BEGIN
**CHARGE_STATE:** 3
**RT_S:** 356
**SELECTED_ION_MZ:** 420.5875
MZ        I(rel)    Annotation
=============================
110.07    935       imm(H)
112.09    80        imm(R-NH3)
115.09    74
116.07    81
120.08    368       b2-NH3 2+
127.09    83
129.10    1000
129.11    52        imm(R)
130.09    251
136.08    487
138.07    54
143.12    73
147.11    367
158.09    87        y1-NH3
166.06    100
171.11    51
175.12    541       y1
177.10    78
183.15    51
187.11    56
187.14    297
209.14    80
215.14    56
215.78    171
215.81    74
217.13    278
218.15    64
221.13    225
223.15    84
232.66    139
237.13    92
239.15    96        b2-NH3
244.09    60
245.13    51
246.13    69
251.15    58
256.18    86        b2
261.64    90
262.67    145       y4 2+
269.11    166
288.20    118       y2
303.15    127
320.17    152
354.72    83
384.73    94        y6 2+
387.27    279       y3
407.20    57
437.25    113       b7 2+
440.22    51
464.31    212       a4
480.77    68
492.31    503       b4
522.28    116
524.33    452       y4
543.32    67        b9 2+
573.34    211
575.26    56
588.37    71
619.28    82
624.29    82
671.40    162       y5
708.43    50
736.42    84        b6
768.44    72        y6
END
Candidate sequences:
1. VRVHPFHVLR, 0.99
Molecular formula: C59H94N20O11
Monoisotopic mass: 1258.7411 Da
Error: -0.3 ppm
Matched intensity: 43%
Cleavages seen: 7 of 9
Protein's organism: Brachypodium distachyon
Observed mass: 1258.741 Da
Order taken from the database: V1-R2, V3-H4

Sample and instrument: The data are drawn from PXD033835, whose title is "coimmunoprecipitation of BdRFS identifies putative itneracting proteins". The sample under study is from Brachypodium distachyon. Sample conditions: material: leaf; health: healthy; extract: co-immunoprecipitation eluate, in-gel trypsin digest. Digestion: trypsin. Measured on Q Exactive HF (HCD).